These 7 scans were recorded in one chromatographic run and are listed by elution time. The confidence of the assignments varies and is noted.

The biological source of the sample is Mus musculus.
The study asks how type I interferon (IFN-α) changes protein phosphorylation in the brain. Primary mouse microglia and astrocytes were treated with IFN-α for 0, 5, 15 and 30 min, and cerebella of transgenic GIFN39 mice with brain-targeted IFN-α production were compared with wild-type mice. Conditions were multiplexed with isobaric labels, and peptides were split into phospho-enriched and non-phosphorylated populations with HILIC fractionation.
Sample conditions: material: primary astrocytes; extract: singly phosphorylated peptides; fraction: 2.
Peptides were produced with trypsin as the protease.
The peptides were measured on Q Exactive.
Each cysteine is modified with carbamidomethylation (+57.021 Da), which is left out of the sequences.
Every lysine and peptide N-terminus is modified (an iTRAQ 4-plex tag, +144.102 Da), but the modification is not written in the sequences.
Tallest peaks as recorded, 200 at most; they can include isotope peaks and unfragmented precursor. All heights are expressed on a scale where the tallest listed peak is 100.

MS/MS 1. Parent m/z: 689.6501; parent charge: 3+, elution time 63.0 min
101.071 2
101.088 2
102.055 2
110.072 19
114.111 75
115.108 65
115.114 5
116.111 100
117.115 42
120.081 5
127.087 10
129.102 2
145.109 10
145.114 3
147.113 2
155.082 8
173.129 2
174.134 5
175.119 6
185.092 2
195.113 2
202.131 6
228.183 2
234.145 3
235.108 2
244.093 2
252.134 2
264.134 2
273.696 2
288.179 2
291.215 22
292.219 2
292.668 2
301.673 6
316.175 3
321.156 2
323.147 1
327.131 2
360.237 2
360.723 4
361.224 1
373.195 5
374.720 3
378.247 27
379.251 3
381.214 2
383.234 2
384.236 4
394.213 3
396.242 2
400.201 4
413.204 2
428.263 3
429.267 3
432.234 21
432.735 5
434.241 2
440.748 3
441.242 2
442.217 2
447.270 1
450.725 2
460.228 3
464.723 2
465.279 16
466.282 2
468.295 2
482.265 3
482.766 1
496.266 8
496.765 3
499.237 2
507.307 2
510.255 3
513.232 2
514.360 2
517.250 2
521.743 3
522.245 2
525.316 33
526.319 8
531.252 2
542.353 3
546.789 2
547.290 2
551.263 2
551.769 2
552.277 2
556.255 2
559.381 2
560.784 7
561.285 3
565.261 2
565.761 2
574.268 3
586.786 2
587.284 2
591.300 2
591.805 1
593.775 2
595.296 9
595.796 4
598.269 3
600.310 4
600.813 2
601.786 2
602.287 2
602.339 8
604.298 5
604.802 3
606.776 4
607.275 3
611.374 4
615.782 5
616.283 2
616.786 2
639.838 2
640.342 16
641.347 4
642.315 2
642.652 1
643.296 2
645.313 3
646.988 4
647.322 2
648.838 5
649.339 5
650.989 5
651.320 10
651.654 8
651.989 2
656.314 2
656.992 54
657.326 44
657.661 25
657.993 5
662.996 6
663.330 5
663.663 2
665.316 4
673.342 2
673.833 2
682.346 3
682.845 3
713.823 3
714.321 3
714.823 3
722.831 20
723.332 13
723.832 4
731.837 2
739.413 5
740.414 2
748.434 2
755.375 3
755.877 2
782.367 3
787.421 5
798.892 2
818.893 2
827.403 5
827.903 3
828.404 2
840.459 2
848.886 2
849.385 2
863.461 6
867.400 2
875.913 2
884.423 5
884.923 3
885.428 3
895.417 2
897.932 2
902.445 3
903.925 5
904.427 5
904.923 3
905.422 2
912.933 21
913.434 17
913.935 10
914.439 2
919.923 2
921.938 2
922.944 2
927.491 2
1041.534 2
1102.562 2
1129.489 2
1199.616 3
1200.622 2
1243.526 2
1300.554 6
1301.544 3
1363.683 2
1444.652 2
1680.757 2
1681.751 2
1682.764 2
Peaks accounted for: 291.22 = y1 +K, 378.25 = y2 +S, 525.32 = y3 +F, 640.34 = y4 +D, 739.41 = y5 +V, 840.46 = y6 +T, 927.49 = y7 +S, 1041.53 = y8 +N, 202.13 = b1 +G, 316.18 = b2 +N, 373.20 = b3 +G, 460.23 = b4 +S, 517.25 = b5 +G, 574.27 = b6 +G, 360.24 = y2-H2O, 507.31 = y3-H2O, 755.38 = y13-H3PO4^2, 798.89 = y14-H3PO4^2, 827.40 = y15-H3PO4^2, 884.42 = y16-H3PO4^2, 442.22 = b4-H2O, 499.24 = b5-H2O, 556.26 = b6-H2O, 643.30 = b7-H3PO4, 400.20 = b8-H3PO4^2, 464.72 = b9-H3PO4^2, 521.74 = b10-H3PO4^2, 565.26 = b11-H3PO4^2, 615.78 = b12-H3PO4^2, 665.32 = b13-H3PO4^2, 1444.65 = b14-H3PO4, 722.83 = b14-H3PO4^2, 174.13 = a1, 288.18 = a2, 432.23 = a4, 656.99 = p-H3PO4^3, 235.11 = internal FS, 244.09 = internal EN, 102.06 = imm E, 120.08 = imm F, 145.11 = cleaved tag, 114.11 = reporter, 115.11 = reporter, 115.11 = reporter, 116.11 = reporter, 117.12 = reporter, 292.22 = y1 isotope, 379.25 = y2 isotope, 522.25 = b10-H3PO4^2 isotope, 526.32 = y3 isotope, 565.76 = b11-H3PO4^2 isotope, 616.28 = b12-H3PO4^2 isotope, 616.79 = b12-H3PO4^2 2nd isotope, 641.35 = y4 isotope, 657.33 = p-H3PO4^3 isotope, 657.66 = p-H3PO4^3 2nd isotope, 657.99 = p-H3PO4^3 3rd isotope, 723.33 = b14-H3PO4^2 isotope, 723.83 = b14-H3PO4^2 2nd isotope, 740.41 = y5 isotope, 755.88 = y13-H3PO4^2 isotope, 827.90 = y15-H3PO4^2 isotope, 828.40 = y15-H3PO4^2 2nd isotope, 884.92 = y16-H3PO4^2 isotope, 885.43 = y16-H3PO4^2 2nd isotope
Candidate: GNGSGGS[+79.9663]RENSTVDFSK
Est. probability: 99%
Also possible: none
Theoretical neutral mass: 2065.9310 Da
Explained intensity: 61%
From protein: Sodium bicarbonate cotransporter 3 (Slc4a7, Q8BTY2)
Taxon: Mus musculus

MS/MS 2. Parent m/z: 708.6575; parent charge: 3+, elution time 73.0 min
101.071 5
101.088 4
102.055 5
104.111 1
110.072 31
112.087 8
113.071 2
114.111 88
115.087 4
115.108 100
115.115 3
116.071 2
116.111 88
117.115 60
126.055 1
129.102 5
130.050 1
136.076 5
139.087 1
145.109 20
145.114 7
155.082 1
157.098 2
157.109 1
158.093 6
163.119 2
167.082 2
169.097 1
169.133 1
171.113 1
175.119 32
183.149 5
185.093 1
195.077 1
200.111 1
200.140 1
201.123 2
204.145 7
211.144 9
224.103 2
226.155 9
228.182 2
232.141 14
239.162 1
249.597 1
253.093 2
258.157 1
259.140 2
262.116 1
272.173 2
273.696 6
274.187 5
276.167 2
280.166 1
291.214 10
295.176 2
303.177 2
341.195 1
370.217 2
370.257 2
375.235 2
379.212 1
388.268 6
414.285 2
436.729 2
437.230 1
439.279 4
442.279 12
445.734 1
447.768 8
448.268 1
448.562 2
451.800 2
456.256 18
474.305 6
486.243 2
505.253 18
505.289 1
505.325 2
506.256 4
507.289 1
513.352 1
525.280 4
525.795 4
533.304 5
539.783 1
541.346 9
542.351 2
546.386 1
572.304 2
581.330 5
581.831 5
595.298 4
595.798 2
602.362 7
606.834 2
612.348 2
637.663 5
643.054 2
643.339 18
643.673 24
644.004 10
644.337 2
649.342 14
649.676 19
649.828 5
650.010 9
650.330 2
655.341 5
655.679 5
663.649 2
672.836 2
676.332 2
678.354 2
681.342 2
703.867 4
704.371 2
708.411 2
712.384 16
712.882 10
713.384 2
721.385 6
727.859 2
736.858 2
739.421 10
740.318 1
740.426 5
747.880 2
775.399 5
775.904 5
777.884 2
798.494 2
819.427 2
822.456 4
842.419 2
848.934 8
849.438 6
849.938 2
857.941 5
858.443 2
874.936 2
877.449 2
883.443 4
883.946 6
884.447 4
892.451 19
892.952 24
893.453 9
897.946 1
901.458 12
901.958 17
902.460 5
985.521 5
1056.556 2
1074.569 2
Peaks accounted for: 175.12 = y1 +R, 276.17 = y2 +T, 375.24 = y3 +V, 474.31 = y4 +V, 602.36 = y5 +Q, 739.42 = y6 +H, 370.22 = y6^2, 232.14 = b1 +S, 379.21 = b2 +F, 157.11 = y1-H2O, 158.09 = y1-NH3, 258.16 = y2-H2O, 259.14 = y2-NH3, 822.46 = y7-H3PO4, 985.52 = y8-H3PO4, 1056.56 = y9-H3PO4, 606.83 = y10-H3PO4^2, 712.38 = y12-H3PO4^2, 505.25 = b4-H3PO4, 436.73 = b7-H3PO4^2, 204.15 = a1, 101.07 = imm Q, 110.07 = imm H, 112.09 = imm R-NH3, 136.08 = imm Y, 145.11 = cleaved tag, 114.11 = reporter, 115.11 = reporter, 115.12 = reporter, 116.11 = reporter, 117.12 = reporter, 437.23 = b7-H3PO4^2 isotope, 506.26 = b4-H3PO4 isotope, 712.88 = y12-H3PO4^2 isotope, 713.38 = y12-H3PO4^2 2nd isotope, 740.43 = y6 isotope
Candidate: SFGS[+79.9663]PNRAYT[+79.9663]HQVVTR
Est. probability: 95%
Also possible: none
Theoretical neutral mass: 2122.9473 Da
Explained intensity: 52%
From protein: Cyclin-dependent kinase 7 (Cdk7, Q03147)
Taxon: Mus musculus

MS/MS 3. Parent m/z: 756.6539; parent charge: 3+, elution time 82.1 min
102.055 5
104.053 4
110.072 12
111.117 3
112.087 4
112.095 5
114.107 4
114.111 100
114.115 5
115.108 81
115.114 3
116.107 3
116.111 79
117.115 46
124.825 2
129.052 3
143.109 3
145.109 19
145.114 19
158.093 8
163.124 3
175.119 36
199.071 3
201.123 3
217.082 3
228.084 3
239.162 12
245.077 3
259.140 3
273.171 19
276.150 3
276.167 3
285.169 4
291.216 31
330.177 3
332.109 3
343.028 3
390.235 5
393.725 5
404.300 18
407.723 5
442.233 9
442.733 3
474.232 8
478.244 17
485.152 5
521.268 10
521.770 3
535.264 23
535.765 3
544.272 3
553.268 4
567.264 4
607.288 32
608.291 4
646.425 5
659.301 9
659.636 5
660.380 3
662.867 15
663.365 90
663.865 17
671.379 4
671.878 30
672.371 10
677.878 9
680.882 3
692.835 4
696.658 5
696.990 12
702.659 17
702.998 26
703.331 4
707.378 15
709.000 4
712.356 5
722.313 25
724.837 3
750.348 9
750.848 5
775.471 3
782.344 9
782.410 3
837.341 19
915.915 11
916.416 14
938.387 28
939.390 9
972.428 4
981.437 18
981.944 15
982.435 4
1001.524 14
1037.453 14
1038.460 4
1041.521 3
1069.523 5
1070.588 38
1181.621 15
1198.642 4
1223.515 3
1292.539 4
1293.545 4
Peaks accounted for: 175.12 = y1 +R, 276.17 = y2 +T, 478.24 = y4 +MA, 607.29 = y5 +E, 722.31 = y6 +D, 837.34 = y7 +D, 938.39 = y8 +T, 1037.45 = y9 +V, 1223.52 = y11 +GE, 276.15 = b1 +M, 158.09 = y1-NH3, 259.14 = y2-NH3, 330.18 = y3-NH3, 1292.54 = y12-H3PO4, 981.44 = b7-CH4SO, 474.23 = b7-H3PO4^2, 1038.46 = b8-CH4SO, 567.26 = b9-H3PO4^2, 724.84 = b12-H3PO4^2, 782.34 = b13-H3PO4^2, 332.11 = internal TDD, 102.06 = imm E, 104.05 = imm M, 112.09 = imm R-NH3, 145.11 = cleaved tag, 114.11 = reporter, 114.11 = reporter, 114.12 = reporter, 115.11 = reporter, 115.11 = reporter, 116.11 = reporter, 116.11 = reporter, 117.12 = reporter, 608.29 = y5 isotope, 939.39 = y8 isotope, 982.44 = b7-CH4SO isotope, 1293.55 = y12-H3PO4 isotope
Candidate: MLM[+15.9949]RGES[+79.9663]GEVTDDEMATR
Est. probability: 75%
Also possible: M[+15.9949]LMRGES[+79.9663]GEVTDDEMATR, 25%
These differ only in where the modification sits.
From protein: 1-phosphatidylinositol 4,5-bisphosphate phosphodiesterase epsilon-1 (Plce1, Q8K4S1)
Taxon: Mus musculus

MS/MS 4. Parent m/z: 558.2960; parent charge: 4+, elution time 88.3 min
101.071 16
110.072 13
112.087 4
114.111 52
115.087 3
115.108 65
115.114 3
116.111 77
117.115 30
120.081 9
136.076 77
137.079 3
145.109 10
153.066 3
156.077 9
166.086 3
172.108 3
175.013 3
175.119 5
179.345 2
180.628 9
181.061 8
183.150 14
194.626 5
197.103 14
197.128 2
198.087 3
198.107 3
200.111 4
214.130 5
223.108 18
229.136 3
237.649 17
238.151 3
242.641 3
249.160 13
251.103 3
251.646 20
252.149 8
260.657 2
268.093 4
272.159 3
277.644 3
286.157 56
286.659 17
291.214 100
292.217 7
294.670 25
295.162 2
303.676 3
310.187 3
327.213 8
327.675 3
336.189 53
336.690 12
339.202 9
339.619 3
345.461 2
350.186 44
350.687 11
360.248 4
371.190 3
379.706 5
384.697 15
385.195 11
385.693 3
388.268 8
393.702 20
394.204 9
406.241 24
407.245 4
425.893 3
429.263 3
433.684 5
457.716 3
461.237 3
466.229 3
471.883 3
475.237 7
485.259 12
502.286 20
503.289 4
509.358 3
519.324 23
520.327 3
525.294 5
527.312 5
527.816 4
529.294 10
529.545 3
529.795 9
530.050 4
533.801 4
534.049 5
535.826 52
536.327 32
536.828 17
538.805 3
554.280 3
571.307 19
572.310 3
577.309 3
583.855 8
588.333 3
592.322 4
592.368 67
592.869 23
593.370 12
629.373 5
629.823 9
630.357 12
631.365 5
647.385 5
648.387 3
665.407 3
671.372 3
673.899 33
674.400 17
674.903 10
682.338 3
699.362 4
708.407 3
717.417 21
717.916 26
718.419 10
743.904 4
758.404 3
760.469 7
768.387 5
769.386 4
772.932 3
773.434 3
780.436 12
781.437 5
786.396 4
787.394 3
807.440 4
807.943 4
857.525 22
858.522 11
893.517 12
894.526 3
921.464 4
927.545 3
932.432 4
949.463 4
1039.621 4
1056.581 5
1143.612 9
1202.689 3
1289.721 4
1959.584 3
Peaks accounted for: 291.21 = y1 +K, 406.24 = y2 +D, 519.32 = y3 +L, 647.39 = y4 +Q, 760.47 = y5 +I, 857.53 = y6 +P, 429.26 = y6^2, 535.83 = y8^2 +GR, 592.37 = y9^2 +I, 673.90 = y10^2 +Y, 717.42 = y11^2 +S, 194.63 = b2^2 +RS, 502.29 = b3 +N, 251.65 = b3^2, 629.37 = y4-H2O, 630.36 = y4-NH3, 527.31 = y8-NH3^2, 583.86 = y9-NH3^2, 708.41 = y11-H2O^2, 772.93 = y12-NH3^2, 485.26 = b3-NH3, 242.64 = b3-H2O^2, 571.31 = b4-H3PO4, 286.16 = b4-H3PO4^2, 699.36 = b5-H3PO4, 350.19 = b5-H3PO4^2, 786.40 = b6-H3PO4, 393.70 = b6-H3PO4^2, 433.68 = b6-H2O^2, 949.46 = b7-H3PO4, 475.24 = b7-H3PO4^2, 807.44 = b13-H3PO4^2, 360.25 = a2, 533.80 = p-H3PO4^4, 214.13 = internal GR, 223.11 = internal SY-CO, 251.10 = internal SY, 327.21 = internal IGR, 339.20 = internal PIQ, 101.07 = imm Q, 112.09 = imm R-NH3, 136.08 = imm Y, 145.11 = cleaved tag, 114.11 = reporter, 115.11 = reporter, 115.11 = reporter, 116.11 = reporter, 117.12 = reporter, 137.08 = imm Y isotope, 252.15 = b3^2 isotope, 286.66 = b4-H3PO4^2 isotope, 292.22 = y1 isotope, 350.69 = b5-H3PO4^2 isotope, 394.20 = b6-H3PO4^2 isotope, 407.25 = y2 isotope, 503.29 = b3 isotope, 520.33 = y3 isotope, 527.82 = y8-NH3^2 isotope, 534.05 = p-H3PO4^4 isotope, 536.33 = y8^2 isotope, 536.83 = y8^2 2nd isotope, 572.31 = b4-H3PO4 isotope, 592.87 = y9^2 isotope, 593.37 = y9^2 2nd isotope, 631.37 = y4-NH3 isotope, 648.39 = y4 isotope, 674.40 = y10^2 isotope, 674.90 = y10^2 2nd isotope, 717.92 = y11^2 isotope, 718.42 = y11^2 2nd isotope, 773.43 = y12-NH3^2 isotope, 787.39 = b6-H3PO4 isotope, 807.94 = b13-H3PO4^2 isotope, 858.52 = y6 isotope
Candidate: RSNS[+79.9663]QSYIGRPIQLDK
Est. probability: 99%
Also possible: none
Theoretical neutral mass: 2229.1511 Da
Explained intensity: 73%
From protein: Serine/threonine-protein kinase D1 (Prkd1, Q62101)
Taxon: Mus musculus

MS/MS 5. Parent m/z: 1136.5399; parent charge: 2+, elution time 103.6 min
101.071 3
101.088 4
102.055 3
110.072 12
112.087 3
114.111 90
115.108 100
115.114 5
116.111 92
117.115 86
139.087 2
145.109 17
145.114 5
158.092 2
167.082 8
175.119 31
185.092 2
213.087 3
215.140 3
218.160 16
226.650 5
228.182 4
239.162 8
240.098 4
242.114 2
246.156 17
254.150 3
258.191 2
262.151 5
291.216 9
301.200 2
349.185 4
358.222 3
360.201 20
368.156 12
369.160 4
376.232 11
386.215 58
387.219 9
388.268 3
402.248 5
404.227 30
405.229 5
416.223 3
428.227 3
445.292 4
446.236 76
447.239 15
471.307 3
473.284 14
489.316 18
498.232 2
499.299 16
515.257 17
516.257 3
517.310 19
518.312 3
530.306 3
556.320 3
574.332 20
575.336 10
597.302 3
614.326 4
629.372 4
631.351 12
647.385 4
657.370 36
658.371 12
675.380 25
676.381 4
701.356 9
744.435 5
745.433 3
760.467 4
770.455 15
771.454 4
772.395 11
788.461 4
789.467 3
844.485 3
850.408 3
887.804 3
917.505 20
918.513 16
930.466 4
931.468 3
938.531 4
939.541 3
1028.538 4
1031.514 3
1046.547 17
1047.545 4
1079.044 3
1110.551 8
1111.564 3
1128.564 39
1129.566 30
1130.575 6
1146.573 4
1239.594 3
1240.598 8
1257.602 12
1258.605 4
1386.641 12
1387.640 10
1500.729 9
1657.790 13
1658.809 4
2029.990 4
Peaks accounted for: 175.12 = y1 +R, 262.15 = y2 +S, 349.19 = y3 +S, 446.24 = y4 +P, 246.16 = b1 +T, 404.23 = b3 +GT, 517.31 = b4 +L, 574.33 = b5 +G, 675.38 = b6 +T, 788.46 = b7 +L, 917.51 = b8 +E, 1046.55 = b9 +E, 158.09 = y1-NH3, 428.23 = y4-H2O, 515.26 = y5-H3PO4, 614.33 = y6-H3PO4, 701.36 = y7-H3PO4, 772.40 = y8-H3PO4, 930.47 = y10-H3PO4, 1031.51 = y11-H3PO4, 1128.56 = y12-H3PO4, 1257.60 = y13-H3PO4, 1386.64 = y14-H3PO4, 1657.79 = y17-H3PO4, 386.22 = b3-H2O, 499.30 = b4-H2O, 556.32 = b5-H2O, 657.37 = b6-H2O, 770.46 = b7-H2O, 1028.54 = b9-H2O, 218.16 = a1, 376.23 = a3, 489.32 = a4, 647.39 = a6, 760.47 = a7, 167.08 = internal PS-H2O, 185.09 = internal PS, 215.14 = internal TL, 102.06 = imm E, 112.09 = imm R-NH3, 145.11 = cleaved tag, 114.11 = reporter, 115.11 = reporter, 115.11 = reporter, 116.11 = reporter, 117.12 = reporter, 387.22 = b3-H2O isotope, 405.23 = b3 isotope, 447.24 = y4 isotope, 516.26 = y5-H3PO4 isotope, 518.31 = b4 isotope, 575.34 = b5 isotope, 658.37 = b6-H2O isotope, 676.38 = b6 isotope, 771.45 = b7-H2O isotope, 789.47 = b7 isotope, 918.51 = b8 isotope, 931.47 = y10-H3PO4 isotope, 1047.55 = b9 isotope, 1129.57 = y12-H3PO4 isotope, 1130.58 = y12-H3PO4 2nd isotope, 1258.61 = y13-H3PO4 isotope, 1387.64 = y14-H3PO4 isotope
Candidate: TGTLGTLEEPTGTASVS[+79.9663]PSSR
Est. probability: 99%
Also possible: none
Theoretical neutral mass: 2271.0753 Da
Explained intensity: 83%
From protein: DENN domain-containing protein 2B (Dennd2b, Q924W7)
Taxon: Mus musculus

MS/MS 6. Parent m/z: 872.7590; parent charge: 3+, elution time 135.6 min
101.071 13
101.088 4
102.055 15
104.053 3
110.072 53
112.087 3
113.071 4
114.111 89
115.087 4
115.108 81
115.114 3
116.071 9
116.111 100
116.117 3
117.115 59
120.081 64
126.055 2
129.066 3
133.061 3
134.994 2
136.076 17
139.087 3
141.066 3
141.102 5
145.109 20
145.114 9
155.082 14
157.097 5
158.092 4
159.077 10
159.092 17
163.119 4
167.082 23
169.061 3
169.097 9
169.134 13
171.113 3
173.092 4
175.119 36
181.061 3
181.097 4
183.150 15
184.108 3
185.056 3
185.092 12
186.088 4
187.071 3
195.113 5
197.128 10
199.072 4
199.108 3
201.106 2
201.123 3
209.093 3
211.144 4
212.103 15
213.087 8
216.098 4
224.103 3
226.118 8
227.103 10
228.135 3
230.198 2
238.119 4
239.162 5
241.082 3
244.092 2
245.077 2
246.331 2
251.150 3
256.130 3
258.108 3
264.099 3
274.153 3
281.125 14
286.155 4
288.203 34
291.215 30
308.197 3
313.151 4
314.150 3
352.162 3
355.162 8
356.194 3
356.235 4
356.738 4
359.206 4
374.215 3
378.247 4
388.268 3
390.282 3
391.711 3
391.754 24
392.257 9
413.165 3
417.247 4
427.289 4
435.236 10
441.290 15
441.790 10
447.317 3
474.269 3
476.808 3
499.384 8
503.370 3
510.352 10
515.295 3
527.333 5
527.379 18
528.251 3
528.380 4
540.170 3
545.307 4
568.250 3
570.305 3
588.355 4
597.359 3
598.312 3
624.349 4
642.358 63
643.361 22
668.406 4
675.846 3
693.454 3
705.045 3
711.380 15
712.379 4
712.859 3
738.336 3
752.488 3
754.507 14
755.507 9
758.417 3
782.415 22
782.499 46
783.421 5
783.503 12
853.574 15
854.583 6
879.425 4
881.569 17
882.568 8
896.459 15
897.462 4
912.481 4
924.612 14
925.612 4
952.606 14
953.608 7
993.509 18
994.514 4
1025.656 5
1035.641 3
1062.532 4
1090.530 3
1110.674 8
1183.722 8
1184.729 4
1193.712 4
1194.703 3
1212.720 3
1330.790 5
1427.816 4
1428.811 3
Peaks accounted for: 175.12 = y1 +R, 288.20 = y2 +I, 417.25 = y3 +E, 545.31 = y5 +GA, 642.36 = y6 +P, 527.38 = b3 +RLI, 356.24 = b5^2 +PS, 782.50 = b6 +A, 391.75 = b6^2, 881.57 = b7 +V, 441.29 = b7^2, 952.61 = b8 +A, 476.81 = b8^2, 527.33 = b9^2 +T, 1110.67 = b10 +G, 158.09 = y1-NH3, 624.35 = y6-H2O, 711.38 = y7-H3PO4, 356.19 = y7-H3PO4^2, 782.42 = y8-H3PO4, 391.71 = y8-H3PO4^2, 896.46 = y9-H3PO4, 993.51 = y10-H3PO4, 510.35 = b3-NH3, 693.45 = b5-H2O, 1035.64 = b9-H2O, 1193.71 = b11-H2O, 597.36 = b11-H2O^2, 1427.82 = b13-H3PO4, 499.38 = a3, 754.51 = a6, 853.57 = a7, 924.61 = a8, 101.07 = internal GA-CO, 129.07 = internal GA, 141.07 = internal SA-H2O, 155.08 = internal PG, 157.10 = internal PS-CO, 159.08 = internal SA, 167.08 = internal PS-H2O, 171.11 = internal AV, 173.09 = internal AT, 183.15 = internal IP-CO, 184.11 = internal PN-CO, 185.09 = internal PS, 186.09 = internal NA, 211.14 = internal IP, 212.10 = internal PN, 226.12 = internal PGA, 238.12 = internal PSA-H2O, 256.13 = internal PSA, 258.11 = internal GAE, 355.16 = internal PGAE, 102.06 = imm E, 112.09 = imm R-NH3, 120.08 = imm F, 145.11 = cleaved tag, 114.11 = reporter, 115.11 = reporter, 115.11 = reporter, 116.11 = reporter, 116.12 = reporter, 117.12 = reporter, 392.26 = b6^2 isotope, 441.79 = b7^2 isotope, 528.38 = b3 isotope, 643.36 = y6 isotope, 712.38 = y7-H3PO4 isotope, 755.51 = a6 isotope, 783.42 = y8-H3PO4 isotope, 783.50 = b6 isotope, 854.58 = a7 isotope, 882.57 = b7 isotope, 897.46 = y9-H3PO4 isotope, 925.61 = a8 isotope, 953.61 = b8 isotope, 994.51 = y10-H3PO4 isotope, 1428.81 = b13-H3PO4 isotope
Candidate: RLIPSAVATGTFS[+79.9663]PNAS[+79.9663]PGAEIR
Est. probability: 90%
Also possible: RLIPSAVATGT[+79.9663]FSPNAS[+79.9663]PGAEIR, 10%
These differ only in where the modification sits.
Theoretical neutral mass: 2615.2632 Da
Explained intensity: 72%
From protein: Serine/threonine-protein kinase N1 (Pkn1, P70268)
Taxon: Mus musculus

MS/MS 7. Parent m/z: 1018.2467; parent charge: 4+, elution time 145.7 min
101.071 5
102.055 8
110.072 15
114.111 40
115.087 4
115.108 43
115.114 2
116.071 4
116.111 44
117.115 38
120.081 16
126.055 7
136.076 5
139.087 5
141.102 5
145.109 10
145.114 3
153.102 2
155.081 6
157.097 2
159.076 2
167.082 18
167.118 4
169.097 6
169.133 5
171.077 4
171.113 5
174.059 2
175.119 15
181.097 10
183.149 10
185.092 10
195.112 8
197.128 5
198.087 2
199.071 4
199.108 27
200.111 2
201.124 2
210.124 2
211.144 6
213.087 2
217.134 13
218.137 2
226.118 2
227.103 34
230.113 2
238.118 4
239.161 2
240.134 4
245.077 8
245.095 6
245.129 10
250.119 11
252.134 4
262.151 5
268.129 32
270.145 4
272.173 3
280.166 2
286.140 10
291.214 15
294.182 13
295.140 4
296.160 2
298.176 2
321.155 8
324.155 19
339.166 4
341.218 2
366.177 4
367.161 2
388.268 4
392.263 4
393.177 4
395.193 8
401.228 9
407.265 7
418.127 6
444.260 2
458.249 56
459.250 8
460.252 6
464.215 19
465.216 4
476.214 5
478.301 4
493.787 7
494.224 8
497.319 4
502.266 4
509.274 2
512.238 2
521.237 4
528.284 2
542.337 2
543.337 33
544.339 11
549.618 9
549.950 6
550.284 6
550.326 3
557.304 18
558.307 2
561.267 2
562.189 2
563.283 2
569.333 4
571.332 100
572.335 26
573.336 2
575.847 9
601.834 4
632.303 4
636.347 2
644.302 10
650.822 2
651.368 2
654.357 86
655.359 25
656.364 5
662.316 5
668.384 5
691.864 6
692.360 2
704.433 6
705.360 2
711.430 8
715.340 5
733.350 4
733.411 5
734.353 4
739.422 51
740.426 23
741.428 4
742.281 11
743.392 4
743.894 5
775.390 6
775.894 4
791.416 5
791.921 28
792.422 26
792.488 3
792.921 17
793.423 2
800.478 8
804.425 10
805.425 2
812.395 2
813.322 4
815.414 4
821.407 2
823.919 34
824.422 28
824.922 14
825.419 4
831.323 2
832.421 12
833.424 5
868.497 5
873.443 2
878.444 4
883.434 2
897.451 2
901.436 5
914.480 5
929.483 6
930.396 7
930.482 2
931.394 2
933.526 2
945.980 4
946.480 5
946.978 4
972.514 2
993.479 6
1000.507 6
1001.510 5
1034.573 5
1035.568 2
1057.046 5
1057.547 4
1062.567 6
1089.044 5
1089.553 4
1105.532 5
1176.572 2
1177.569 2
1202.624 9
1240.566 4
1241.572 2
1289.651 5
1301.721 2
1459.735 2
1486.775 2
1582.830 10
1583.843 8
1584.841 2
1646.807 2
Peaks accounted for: 175.12 = y1 +R, 262.15 = y2 +S, 557.30 = y5 +PPT, 654.36 = y6 +P, 791.42 = y7 +H, 878.44 = y8 +S, 1240.57 = y12, 775.39 = y15^2 +PVL, 823.92 = y16^2 +P, 549.62 = y16^3, 897.45 = y17^2 +F, 945.98 = y18^2 +P, 401.23 = b3 +AGQ, 458.25 = b4 +G, 571.33 = b5 +I, 668.38 = b6 +P, 739.42 = b7 +A, 933.53 = b9 +PP, 1062.57 = b10 +E, 636.35 = y6-H2O, 1105.53 = y11-CH4SO, 1176.57 = y12-CH4SO, 1289.65 = y13-CH4SO, 743.39 = y15-CH4SO^2, 1582.83 = y16-CH4SO, 791.92 = y16-CH4SO^2, 1202.62 = b12-H3PO4, 543.34 = a5, 711.43 = a7, 1034.57 = a10, 141.10 = internal PA-CO, 157.10 = internal PS-CO, 159.08 = internal AS, 167.08 = internal PS-H2O, 167.12 = internal PP-CO, 169.10 = internal PA, 169.13 = internal VP-CO, 171.11 = internal GI, 181.10 = internal PT-H2O, 183.15 = internal IP-CO, 185.09 = internal PS, 195.11 = internal PP, 197.13 = internal VP, 199.11 = internal PT, 211.14 = internal IP, 217.13 = internal PF-CO, 227.10 = internal PE, 245.13 = internal PF, 252.13 = internal PTA-H2O, 268.13 = internal PST-H2O, 270.15 = internal PTA, 286.14 = internal PST, 294.18 = internal PPV, 296.16 = internal PPT, 324.16 = internal PPE, 395.19 = internal APPE, 407.27 = internal PPVL, 478.30 = internal PPVLA, 512.24 = internal PEPST, 562.19 = internal PPEAS[+79.9663], 563.28 = internal PAPPEA, 101.07 = imm Q, 102.06 = imm E, 110.07 = imm H, 120.08 = imm F, 145.11 = cleaved tag, 114.11 = reporter, 115.11 = reporter, 115.11 = reporter, 116.11 = reporter, 117.12 = reporter, 200.11 = internal PT isotope, 218.14 = internal PF-CO isotope, 459.25 = b4 isotope, 544.34 = a5 isotope, 549.95 = y16^3 isotope, 550.28 = y16^3 2nd isotope, 558.31 = y5 isotope, 572.34 = b5 isotope, 573.34 = b5 2nd isotope, 655.36 = y6 isotope, 656.36 = y6 2nd isotope, 740.43 = b7 isotope, 741.43 = b7 2nd isotope, 743.89 = y15-CH4SO^2 isotope, 775.89 = y15^2 isotope, 792.42 = y16-CH4SO^2 isotope, 792.92 = y16-CH4SO^2 2nd isotope, 793.42 = y16-CH4SO^2 3rd isotope, 824.42 = y16^2 isotope, 824.92 = y16^2 2nd isotope, 825.42 = y16^2 3rd isotope, 946.48 = y18^2 isotope, 946.98 = y18^2 2nd isotope, 1035.57 = a10 isotope, 1177.57 = y12-CH4SO isotope, 1241.57 = y12 isotope, 1583.84 = y16-CH4SO isotope, 1584.84 = y16-CH4SO 2nd isotope
Candidate: AGQGIPAPPEAS[+79.9663]PTAVPEPSTPFPPVLASGM[+15.9949]SHPPPTSR
Est. probability: 60%
Also possible: AGQGIPAPPEASPTAVPEPST[+79.9663]PFPPVLASGM[+15.9949]SHPPPTSR, 15%; AGQGIPAPPEASPTAVPEPS[+79.9663]TPFPPVLASGM[+15.9949]SHPPPTSR, 5%
These differ only in where the modification sits.
From protein: UV excision repair protein RAD23 homolog A (Rad23a, P54726)
Taxon: Mus musculus